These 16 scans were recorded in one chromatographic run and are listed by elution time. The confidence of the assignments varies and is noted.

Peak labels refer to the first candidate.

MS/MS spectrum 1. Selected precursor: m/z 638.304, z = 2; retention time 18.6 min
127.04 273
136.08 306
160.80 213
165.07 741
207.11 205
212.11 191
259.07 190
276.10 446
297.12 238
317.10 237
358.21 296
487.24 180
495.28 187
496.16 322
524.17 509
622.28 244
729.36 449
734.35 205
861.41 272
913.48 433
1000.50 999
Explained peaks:
358.21,y4
487.24,y5
729.36,y7
913.48,y9
1000.50,y10
276.10,b2
212.11,b2-CH4SO
259.07,b2-NH3
Sequence: M[+15.9949]QSALNQEGGPK (confidence 90%)
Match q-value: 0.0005; Neutral mass: 1274.593 Da

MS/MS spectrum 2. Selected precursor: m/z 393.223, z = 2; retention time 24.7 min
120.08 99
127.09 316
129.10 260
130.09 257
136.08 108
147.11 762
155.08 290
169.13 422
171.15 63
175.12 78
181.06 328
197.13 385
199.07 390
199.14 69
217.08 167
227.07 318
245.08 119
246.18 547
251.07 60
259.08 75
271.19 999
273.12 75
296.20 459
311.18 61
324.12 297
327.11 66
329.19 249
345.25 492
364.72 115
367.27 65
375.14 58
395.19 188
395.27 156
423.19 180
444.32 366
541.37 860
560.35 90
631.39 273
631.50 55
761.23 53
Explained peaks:
147.11,y1
246.18,y2
345.25,y3
444.32,y4
541.37,y5
271.19,y5(2+)
245.08,b2
129.10,y1-H2O
130.09,y1-NH3
227.07,b2-H2O
324.12,b3-H2O
423.19,b4-H2O
217.08,a2
169.13,internal-PV-CO
171.15,internal-VV-CO
197.13,internal-PV
199.14,internal-VV
296.20,internal-PVV
Sequence: EDPVVVK (confidence 99%)
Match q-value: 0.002; Neutral mass: 784.431 Da

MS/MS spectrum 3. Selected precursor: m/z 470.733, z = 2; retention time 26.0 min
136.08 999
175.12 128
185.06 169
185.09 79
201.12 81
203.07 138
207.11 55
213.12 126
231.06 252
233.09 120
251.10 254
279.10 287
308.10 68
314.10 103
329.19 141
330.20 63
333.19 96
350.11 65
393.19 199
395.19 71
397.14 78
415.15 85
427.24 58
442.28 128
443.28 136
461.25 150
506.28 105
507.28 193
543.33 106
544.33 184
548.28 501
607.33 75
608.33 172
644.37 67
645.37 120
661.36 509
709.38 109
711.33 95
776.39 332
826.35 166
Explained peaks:
175.12,y1
333.19,y3
461.25,y4
548.28,y5
661.36,y6
776.39,y7
279.10,b2
251.10,a2
201.12,internal-LS
136.08,immonium Y
Sequence: YDLSQASR picked at isotope +1 (confidence 99%)
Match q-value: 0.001; Neutral mass: 939.451 Da (M+1 peak)

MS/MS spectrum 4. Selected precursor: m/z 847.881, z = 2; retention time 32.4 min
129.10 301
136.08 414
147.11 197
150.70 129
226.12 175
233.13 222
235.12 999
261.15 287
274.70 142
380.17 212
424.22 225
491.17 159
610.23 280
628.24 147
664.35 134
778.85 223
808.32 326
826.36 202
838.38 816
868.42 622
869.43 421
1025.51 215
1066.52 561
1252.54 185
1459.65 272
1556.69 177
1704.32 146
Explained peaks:
147.11,y1
261.15,y2
424.22,y3
868.42,y7
1066.52,y9
1556.69,y13
778.85,y13(2+)
235.12,b2
628.24,b5
129.10,y1-H2O
380.17,b3-H2O
610.23,b5-H2O
808.32,b7-H2O
1252.54,b11-H2O
838.38,parent-H2O(2+)
491.17,internal-PYDD
136.08,immonium Y
Sequence: HPYDDPTPPSYYNK picked at isotope +1 (confidence 99%)
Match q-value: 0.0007; Neutral mass: 1693.747 Da (M+1 peak)

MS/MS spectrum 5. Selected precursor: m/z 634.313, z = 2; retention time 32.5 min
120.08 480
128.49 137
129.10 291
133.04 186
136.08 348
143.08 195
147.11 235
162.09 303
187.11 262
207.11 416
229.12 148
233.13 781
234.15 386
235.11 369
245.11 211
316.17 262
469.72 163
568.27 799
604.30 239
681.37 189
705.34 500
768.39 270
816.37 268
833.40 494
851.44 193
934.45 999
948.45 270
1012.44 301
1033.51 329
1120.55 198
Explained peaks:
147.11,y1
604.30,y6
705.34,y7
833.40,y8
934.45,y9
1033.51,y10
1120.55,y11
235.11,b2
129.10,y1-H2O
816.37,y8-NH3
316.17,b3-H2O
207.11,a2
143.08,internal-AA
187.11,internal-SV
120.08,immonium F
Sequence: FSVTQTAAEGEK (confidence 99%)
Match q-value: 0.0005; Neutral mass: 1266.611 Da

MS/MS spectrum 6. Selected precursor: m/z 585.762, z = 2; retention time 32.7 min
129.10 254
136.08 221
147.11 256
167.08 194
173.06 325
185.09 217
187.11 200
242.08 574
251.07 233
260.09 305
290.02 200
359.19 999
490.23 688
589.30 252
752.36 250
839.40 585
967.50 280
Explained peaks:
147.11,y1
359.19,y3
490.23,y4
589.30,y5
752.36,y6
839.40,y7
173.06,b2
260.09,b3
129.10,y1-H2O
242.08,b3-H2O
136.08,immonium Y
Sequence: DGSASYVMPDK picked at isotope +1 (confidence 99%)
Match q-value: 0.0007; Neutral mass: 1169.509 Da (M+1 peak)

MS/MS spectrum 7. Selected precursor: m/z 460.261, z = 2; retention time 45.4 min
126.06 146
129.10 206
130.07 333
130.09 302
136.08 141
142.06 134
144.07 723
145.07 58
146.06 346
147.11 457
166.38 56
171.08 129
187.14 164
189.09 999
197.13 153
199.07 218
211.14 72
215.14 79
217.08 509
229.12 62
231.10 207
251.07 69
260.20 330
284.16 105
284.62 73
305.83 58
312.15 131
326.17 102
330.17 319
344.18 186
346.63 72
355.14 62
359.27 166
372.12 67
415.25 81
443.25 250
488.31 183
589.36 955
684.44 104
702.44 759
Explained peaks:
147.11,y1
260.20,y2
359.27,y3
488.31,y4
589.36,y5
702.44,y6
217.08,b2
330.17,b3
129.10,y1-H2O
130.09,y1-NH3
199.07,b2-H2O
312.15,b3-H2O
189.09,a2
187.14,internal-TL-CO
197.13,internal-TL-H2O
215.14,internal-TL
229.12,internal-EV
231.10,internal-TE
326.17,internal-LTE-H2O
344.18,internal-LTE
443.25,internal-LTEV
Sequence: DTLTEVIK picked at isotope +1 (confidence 99%)
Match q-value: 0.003; Neutral mass: 918.507 Da (M+1 peak)

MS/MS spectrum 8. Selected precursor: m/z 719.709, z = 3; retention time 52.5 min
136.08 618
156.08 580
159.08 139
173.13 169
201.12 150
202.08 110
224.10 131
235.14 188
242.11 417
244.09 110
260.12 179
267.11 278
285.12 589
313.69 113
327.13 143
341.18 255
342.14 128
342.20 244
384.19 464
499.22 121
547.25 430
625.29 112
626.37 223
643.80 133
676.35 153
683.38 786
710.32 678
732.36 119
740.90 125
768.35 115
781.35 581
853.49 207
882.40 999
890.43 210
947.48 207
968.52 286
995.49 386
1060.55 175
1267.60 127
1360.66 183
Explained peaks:
626.37,y5
313.69,y5(2+)
683.38,y6
342.20,y6(2+)
853.49,y8
968.52,y9
740.90,y14(2+)
676.35,b5
890.43,b7
947.48,b8
1060.55,b9
1360.66,b12
643.80,b11-NH3(2+)
235.14,a2
136.08,immonium Y
Sequence: YVYHLVDGLQDGIGPERPK picked at isotope +1 (confidence 99%)
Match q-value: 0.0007; Neutral mass: 2156.105 Da (M+1 peak)

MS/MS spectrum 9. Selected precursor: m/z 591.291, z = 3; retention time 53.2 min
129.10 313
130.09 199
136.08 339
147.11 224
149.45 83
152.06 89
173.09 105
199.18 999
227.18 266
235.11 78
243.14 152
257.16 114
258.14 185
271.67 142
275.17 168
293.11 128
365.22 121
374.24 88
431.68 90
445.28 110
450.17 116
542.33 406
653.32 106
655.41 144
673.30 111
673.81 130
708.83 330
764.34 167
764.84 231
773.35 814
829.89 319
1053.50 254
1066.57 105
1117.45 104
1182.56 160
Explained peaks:
147.11,y1
275.17,y2
374.24,y3
445.28,y4
542.33,y5
271.67,y5(2+)
655.41,y6
1053.50,y9
1182.56,y10
673.30,y11(2+)
708.83,y12(2+)
773.35,y13(2+)
829.89,y14(2+)
227.18,b2
1117.45,b9
129.10,y1-H2O
130.09,y1-NH3
257.16,y2-H2O
258.14,y2-NH3
764.34,y13-H2O(2+)
764.84,y13-NH3(2+)
199.18,a2
235.11,internal-AY
243.14,internal-LE
293.11,internal-YE
136.08,immonium Y
673.81,y11(2+) iso1
Sequence: LLEAYESEC[+57.0215]LPAVQK with a sodium ion in place of a proton (+21.982 Da) (unlocalised) (confidence 90%)
Neutral mass: 1770.851 Da

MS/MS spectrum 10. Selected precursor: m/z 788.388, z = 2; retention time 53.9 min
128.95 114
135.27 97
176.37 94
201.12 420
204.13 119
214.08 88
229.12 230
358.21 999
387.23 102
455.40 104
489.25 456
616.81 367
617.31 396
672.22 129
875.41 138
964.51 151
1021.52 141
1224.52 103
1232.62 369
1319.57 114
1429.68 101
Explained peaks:
204.13,y2
358.21,y4
489.25,y5
964.51,y9
1021.52,y10
1232.62,y12
616.81,y12(2+)
229.12,b2
201.12,a2
617.31,y12(2+) iso1
Sequence: DLNPNGSQFIMPGGK picked at isotope +1 (confidence 99%)
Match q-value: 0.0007; Neutral mass: 1574.761 Da (M+1 peak)

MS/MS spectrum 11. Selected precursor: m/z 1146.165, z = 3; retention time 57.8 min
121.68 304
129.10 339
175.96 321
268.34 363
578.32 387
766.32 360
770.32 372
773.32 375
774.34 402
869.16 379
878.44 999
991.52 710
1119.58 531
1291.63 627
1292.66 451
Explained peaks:
578.32,y6
878.44,y9
991.52,y10
1119.58,y12
1291.63,y14
773.32,b7
129.10,y1-H2O
Sequence: ESGC[+57.0215]KPNPGM[+15.9949]GSNFNSDFTTGDGALGGWTTTAGK picked at isotope +1 (confidence 40%); ESGC[+57.0215]KPNP[+15.9949]GMGSNFNSDFTTGDGALGGWTTTAGK picked at isotope +1 (confidence 10%)
The site of the modification is ambiguous.
Neutral mass: 3435.473 Da (M+1 peak)

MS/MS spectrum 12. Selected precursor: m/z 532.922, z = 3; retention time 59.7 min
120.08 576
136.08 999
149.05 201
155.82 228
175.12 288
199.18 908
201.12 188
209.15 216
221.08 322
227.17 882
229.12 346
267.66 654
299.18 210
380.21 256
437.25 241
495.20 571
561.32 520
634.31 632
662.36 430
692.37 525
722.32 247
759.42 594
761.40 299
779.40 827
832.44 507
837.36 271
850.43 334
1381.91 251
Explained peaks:
175.12,y1
561.32,y4
662.36,y5
759.42,y6
380.21,y6(2+)
495.20,b5
722.32,b7
Sequence: DGHNALNDPTSWLR picked at isotope +1 (confidence 90%)
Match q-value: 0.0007; Neutral mass: 1595.744 Da (M+1 peak)

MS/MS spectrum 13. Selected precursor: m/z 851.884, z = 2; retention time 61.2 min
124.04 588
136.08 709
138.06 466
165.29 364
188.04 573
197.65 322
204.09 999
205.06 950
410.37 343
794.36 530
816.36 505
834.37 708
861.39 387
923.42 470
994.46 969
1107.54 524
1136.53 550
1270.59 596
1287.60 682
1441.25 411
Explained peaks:
794.36,y6
923.42,y7
994.46,y8
1107.54,y9
1270.59,y10
205.06,b2
136.08,immonium Y
Sequence: GM[+15.9949]LDYLAENTDVW[+31.9898]K (confidence 35%)
Neutral mass: 1701.753 Da

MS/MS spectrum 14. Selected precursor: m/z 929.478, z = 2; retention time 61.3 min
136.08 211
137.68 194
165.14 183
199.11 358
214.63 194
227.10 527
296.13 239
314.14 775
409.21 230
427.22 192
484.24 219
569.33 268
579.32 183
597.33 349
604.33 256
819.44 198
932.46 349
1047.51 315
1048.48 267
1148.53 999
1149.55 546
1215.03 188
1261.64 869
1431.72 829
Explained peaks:
604.33,y5
932.46,y8
1047.51,y9
1148.53,y10
1261.64,y11
1431.72,y13
227.10,b2
314.14,b3
427.22,b4
484.24,b5
597.33,b6
296.13,b3-H2O
409.21,b4-H2O
579.32,b6-H2O
199.11,a2
569.33,a6
Sequence: PESIGIITDNVDENLTK (confidence 99%)
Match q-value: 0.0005; Neutral mass: 1856.941 Da

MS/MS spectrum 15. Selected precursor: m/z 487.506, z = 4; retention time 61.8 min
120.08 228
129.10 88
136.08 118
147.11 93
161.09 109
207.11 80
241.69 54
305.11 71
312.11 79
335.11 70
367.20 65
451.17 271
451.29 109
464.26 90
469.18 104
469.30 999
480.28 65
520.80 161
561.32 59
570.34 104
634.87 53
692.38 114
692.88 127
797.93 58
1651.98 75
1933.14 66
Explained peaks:
147.11,y1
367.20,y3
480.28,y4
464.26,y8(2+)
520.80,y9(2+)
570.34,y10(2+)
634.87,y11(2+)
692.38,y12(2+)
129.10,y1-H2O
797.93,y14-NH3(2+)
161.09,a2
120.08,immonium F
136.08,immonium Y
692.88,y12(2+) iso1
Sequence: TSFN[+0.9840]IDEVLGRPHLGYK (confidence 55%); TSFNIDEVLGRPHLGYK picked at isotope +1 (confidence 35%)
The 1 Da shift has two readings: isotope or deamidation.
Neutral mass: 1945.995 Da

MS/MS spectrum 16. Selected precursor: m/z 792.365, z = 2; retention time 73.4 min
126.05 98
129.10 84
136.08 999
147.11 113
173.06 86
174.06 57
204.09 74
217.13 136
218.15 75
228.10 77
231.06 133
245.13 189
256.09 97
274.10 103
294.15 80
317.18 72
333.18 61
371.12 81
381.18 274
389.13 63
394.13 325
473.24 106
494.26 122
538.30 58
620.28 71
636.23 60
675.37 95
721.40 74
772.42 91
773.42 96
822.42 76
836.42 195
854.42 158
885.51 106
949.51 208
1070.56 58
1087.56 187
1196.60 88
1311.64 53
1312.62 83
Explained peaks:
147.11,y1
294.15,y2
381.18,y3
494.26,y4
836.42,y7
949.51,y8
173.06,b2
274.10,b3
389.13,b4
129.10,y1-H2O
317.18,y3-CH4SO
772.42,y7-CH4SO
885.51,y8-CH4SO
256.09,b3-H2O
371.12,b4-H2O
773.42,y7-CH4SO iso1
Sequence: DGTDGWLDNLLSM[+15.9949]K picked at isotope +3 (confidence 90%)
Neutral mass: 1582.715 Da (M+3 peak)

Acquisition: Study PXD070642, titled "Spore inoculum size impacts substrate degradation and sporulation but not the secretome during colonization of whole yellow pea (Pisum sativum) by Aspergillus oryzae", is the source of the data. Organisms in this study: Lathyrus oleraceus and Aspergillus oryzae RIB40. Experimental condition: material: aqueous extract of colonized pea; time: 7 days; medium: whole yellow pea (solid-state fermentation). For digestion, trypsin was used. MS used: Orbitrap Exploris 480.